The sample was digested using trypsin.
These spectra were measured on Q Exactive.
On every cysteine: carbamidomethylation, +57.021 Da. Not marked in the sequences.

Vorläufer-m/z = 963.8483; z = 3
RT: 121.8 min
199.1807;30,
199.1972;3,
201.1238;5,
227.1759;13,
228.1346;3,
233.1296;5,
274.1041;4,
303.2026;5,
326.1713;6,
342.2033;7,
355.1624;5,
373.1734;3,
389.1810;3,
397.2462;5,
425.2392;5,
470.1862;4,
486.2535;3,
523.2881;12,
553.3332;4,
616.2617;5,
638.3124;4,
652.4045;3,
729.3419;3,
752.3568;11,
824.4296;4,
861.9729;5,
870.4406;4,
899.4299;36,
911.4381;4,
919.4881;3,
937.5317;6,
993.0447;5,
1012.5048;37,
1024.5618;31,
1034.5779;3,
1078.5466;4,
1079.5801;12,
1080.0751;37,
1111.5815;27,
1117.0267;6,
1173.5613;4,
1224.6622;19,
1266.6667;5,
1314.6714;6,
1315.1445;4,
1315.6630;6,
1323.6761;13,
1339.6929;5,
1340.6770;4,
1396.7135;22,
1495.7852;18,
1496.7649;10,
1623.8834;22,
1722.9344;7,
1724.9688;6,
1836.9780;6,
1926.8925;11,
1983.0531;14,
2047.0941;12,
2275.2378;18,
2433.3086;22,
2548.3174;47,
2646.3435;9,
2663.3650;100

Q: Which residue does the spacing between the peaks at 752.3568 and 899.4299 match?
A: The peaks are 147.0731 apart, matching phenylalanine (F) with residue mass 147.0684.

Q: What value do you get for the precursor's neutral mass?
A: It is 2888.523 Da, since (m/z − 1.00728) × 3 gives that value.

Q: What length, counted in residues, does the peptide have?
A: Number of residues: 27.

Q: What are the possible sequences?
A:
* ILDN(+0.98)GTVQPLDVKVGDIVIFNDGYGVK | fairly high, 95%

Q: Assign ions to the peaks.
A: a(2) = 199.1807, int TV = 201.1238, b(2) = 227.1759, int VQ = 228.1346, int N(+0.98)GT = 274.1041, y(3) = 303.2026, int PLD = 326.1713, b(3) = 342.2033, int N(+0.98)GTV = 373.1734, int PLDV = 425.2392, y(5) = 523.2881, int PLDVK = 553.3332, y(6) = 638.3124, int PLDVKV = 652.4045, y(7) = 752.3568, y(16)++ = 861.9729, y(8) = 899.4299, y(17)++ = 919.4881, y(9) = 1012.5048, y(19)++ = 1024.5618, y(20)-H2O++ = 1079.5801, y(20)-NH3++ = 1080.0751, y(10) = 1111.5815, y(11) = 1224.6622, b(12) = 1266.6667, y(25)-NH3++ = 1323.6761, y(12) = 1339.6929, y(13) = 1396.7135, y(14) = 1495.7852, y(15) = 1623.8834, y(16) = 1722.9344, y(21) = 2275.2378, y(23) = 2433.3086, y(24) = 2548.3174, y(25)-NH3 = 2646.3435, y(25) = 2663.3650

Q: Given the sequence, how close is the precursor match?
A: Theoretical m/z = 963.8463, thus error = +2.1 ppm.

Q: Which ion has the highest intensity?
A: The ion observed at m/z 2663.3650 is y(25). It represents the last 25 residues (DNGTVQPLDVKVGDIVIFNDGYGVK), charge 1+.

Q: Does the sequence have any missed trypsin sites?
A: Number missed: 1, directly after K13.

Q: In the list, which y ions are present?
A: y3, y5, y6, y7, y8, y9, y10, y11, y12, y13, y14, y15, y16, y17, y19, y21, y23, y24 and y25.